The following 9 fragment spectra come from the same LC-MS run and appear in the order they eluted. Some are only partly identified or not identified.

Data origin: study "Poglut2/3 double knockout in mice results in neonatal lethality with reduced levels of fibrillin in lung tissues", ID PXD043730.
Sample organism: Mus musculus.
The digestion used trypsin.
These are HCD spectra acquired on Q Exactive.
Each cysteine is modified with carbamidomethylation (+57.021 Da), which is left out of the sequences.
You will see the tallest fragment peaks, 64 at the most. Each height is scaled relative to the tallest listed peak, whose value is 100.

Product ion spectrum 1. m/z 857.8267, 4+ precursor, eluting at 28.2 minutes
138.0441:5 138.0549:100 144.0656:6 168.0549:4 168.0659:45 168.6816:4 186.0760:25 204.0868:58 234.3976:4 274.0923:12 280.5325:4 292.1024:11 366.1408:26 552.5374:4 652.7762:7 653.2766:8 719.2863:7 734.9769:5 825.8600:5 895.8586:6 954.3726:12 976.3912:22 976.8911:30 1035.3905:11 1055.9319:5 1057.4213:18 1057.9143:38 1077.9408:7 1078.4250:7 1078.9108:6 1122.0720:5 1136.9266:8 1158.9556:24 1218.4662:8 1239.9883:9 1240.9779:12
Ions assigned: nothing assigned
Peptide call: no reliable match

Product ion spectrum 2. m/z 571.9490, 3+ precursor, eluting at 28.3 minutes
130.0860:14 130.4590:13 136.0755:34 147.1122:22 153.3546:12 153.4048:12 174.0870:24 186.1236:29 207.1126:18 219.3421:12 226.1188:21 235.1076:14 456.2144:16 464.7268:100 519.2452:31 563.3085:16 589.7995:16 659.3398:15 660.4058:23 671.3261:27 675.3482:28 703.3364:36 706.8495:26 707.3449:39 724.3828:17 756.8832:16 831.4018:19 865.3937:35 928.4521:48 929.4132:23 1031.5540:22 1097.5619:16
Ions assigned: nothing assigned
Peptide call: unassigned

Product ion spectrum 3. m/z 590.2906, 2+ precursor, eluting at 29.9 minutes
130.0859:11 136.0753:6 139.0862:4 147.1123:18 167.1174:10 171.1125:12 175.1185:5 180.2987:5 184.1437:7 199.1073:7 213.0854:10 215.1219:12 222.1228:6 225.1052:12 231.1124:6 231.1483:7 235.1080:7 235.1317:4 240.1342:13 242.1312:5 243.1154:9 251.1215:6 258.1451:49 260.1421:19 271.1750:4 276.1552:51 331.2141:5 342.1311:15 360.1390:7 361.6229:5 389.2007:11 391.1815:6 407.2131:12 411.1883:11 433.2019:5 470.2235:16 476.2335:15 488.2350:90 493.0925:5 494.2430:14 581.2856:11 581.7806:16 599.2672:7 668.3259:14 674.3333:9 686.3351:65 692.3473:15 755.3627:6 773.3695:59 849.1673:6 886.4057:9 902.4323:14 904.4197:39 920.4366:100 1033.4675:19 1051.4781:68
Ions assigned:
920.4366 y8
488.2350 y4
1051.4781 y9
686.3351 y6
773.3695 y7
276.1552 y2
258.1451 y2-H2O
904.4197 b8
1033.4675 b9
260.1421 b2
147.1123 y1
470.2235 y4-H2O
581.7806 precursor-NH3++
342.1311 PDE internal
692.3473 b6
476.2335 b4-H2O
668.3259 y6-H2O
902.4323 y8-H2O
494.2430 b4
407.2131 b3
171.1125 PT-CO internal
581.2856 precursor-H2O++
389.2007 b3-H2O
130.0859 y1-NH3
411.1883 PTPD internal
213.0854 PD internal
674.3333 b6-H2O
243.1154 b2-NH3
886.4057 b8-H2O
235.1080 FS internal
199.1073 PT internal
391.1815 y3
755.3627 y7-H2O
242.1312 b2-H2O
Peptide call: KMFSPTPDEK, 0.99
Modifications: none; Cleavages seen: 8 of 9

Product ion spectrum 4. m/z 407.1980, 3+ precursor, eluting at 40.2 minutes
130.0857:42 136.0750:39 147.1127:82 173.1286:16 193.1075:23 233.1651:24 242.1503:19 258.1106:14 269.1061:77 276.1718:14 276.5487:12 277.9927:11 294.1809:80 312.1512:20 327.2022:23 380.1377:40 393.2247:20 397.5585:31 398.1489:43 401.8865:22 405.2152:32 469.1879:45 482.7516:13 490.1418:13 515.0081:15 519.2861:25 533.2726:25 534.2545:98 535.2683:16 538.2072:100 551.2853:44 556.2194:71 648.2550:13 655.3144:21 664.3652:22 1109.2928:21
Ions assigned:
538.2072 b5-H2O
534.2545 y4-NH3
147.1127 y1
294.1809 y2
269.1061 b2
556.2194 b5
469.1879 b4
551.2853 y4
398.1489 b3
130.0857 y1-NH3
380.1377 b3-H2O
405.2152 y3-H2O
533.2726 y4-H2O
664.3652 y5
242.1503 LQ internal
258.1106 QE internal
276.1718 y2-H2O
Peptide call: HMEASLQEFK, 0.99
Modifications: none; Cleavages seen: 7 of 9

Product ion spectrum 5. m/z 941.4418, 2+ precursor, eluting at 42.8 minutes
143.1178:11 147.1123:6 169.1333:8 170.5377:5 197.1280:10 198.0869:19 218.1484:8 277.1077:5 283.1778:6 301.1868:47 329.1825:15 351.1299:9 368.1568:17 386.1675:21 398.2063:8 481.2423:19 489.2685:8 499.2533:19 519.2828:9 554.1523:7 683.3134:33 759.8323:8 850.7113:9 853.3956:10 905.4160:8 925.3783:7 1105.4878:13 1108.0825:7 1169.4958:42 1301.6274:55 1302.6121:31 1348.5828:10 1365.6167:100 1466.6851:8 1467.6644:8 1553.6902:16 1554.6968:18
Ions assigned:
1365.6167 y12
301.1868 a4
1169.4958 y10
683.3134 y12++
198.0869 b3-H2O
499.2533 b6-H2O
1554.6968 y14 isotope
1553.6902 y14
329.1825 b4
197.1280 PV internal
853.3956 y7
1348.5828 y12-NH3
218.1484 y2
1466.6851 y13
169.1333 PV-CO internal
398.2063 b5-H2O
147.1123 y1
Peptide call: ASGISTPVSNDM[Oxidation]CSQLAK, 0.90
Modifications: oxidation on M12; Cleavages seen: 7 of 17

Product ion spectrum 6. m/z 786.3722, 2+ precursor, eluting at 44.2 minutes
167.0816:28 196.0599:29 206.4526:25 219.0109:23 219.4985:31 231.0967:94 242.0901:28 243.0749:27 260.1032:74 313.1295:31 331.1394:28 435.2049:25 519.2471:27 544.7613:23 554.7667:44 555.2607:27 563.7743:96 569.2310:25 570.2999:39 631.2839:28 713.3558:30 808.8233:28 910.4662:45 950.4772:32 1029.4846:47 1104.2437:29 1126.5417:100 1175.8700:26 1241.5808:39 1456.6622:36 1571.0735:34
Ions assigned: nothing assigned
Peptide call: unassigned

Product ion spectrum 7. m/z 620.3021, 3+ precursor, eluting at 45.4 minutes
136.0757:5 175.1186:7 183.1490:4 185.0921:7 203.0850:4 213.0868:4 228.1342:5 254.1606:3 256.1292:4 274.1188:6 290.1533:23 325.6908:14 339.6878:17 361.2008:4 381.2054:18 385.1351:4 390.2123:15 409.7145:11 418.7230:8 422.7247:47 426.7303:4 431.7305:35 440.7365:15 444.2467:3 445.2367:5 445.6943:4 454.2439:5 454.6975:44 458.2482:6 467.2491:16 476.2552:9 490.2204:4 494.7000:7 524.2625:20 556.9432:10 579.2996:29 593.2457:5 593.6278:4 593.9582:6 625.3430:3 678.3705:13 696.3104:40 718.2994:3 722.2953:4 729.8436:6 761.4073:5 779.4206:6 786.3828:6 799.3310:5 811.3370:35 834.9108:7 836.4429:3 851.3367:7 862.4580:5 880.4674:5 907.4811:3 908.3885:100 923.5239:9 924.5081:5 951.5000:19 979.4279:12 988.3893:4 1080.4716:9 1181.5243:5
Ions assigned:
908.3885 y7
454.6975 y7++
696.3104 y5
811.3370 y6
431.7305 b8-H2O++
579.2996 b5
290.1533 b5++
524.2625 y3
951.5000 b9
381.2054 b7-H2O++
339.6878 b6++
467.2491 b9-H2O++
390.2123 b7++
440.7365 b8++
678.3705 b6
979.4279 y8
1080.4716 y9
476.2552 b9++
185.0921 PD-CO internal
175.1186 y1
779.4206 b7
880.4674 b8
761.4073 b7-H2O
862.4580 b8-H2O
1181.5243 y10
136.0757 Y immonium
490.2204 y8++
213.0868 PD internal
385.1351 PDGD internal
361.2008 y2
445.6943 y7-H2O++
Peptide call: GIRHDVTTAPDGDYWR, 0.99
Modifications: none; Cleavages seen: 10 of 15

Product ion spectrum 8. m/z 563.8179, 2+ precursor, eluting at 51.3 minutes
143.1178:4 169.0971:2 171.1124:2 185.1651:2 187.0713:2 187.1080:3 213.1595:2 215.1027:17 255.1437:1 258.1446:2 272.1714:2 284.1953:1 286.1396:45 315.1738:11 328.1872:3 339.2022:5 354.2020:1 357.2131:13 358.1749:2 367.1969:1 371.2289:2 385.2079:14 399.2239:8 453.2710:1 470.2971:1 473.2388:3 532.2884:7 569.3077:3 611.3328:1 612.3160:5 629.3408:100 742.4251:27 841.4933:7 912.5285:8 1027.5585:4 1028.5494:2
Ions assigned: nothing assigned
Peptide call: unassigned

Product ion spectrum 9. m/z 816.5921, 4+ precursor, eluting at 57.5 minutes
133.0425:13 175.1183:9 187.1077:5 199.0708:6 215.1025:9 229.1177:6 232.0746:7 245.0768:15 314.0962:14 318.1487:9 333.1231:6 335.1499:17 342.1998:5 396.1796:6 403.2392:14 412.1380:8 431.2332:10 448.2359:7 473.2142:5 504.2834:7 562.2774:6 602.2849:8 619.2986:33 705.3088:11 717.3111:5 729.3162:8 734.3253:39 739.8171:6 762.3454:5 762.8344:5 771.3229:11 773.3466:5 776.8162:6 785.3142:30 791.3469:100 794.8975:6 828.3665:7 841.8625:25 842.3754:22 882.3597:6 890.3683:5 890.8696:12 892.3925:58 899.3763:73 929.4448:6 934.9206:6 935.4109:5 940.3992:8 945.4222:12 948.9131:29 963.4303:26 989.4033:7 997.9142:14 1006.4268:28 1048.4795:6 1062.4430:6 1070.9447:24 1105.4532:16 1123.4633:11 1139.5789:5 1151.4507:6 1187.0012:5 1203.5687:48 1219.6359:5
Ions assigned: nothing assigned
Peptide call: no reliable match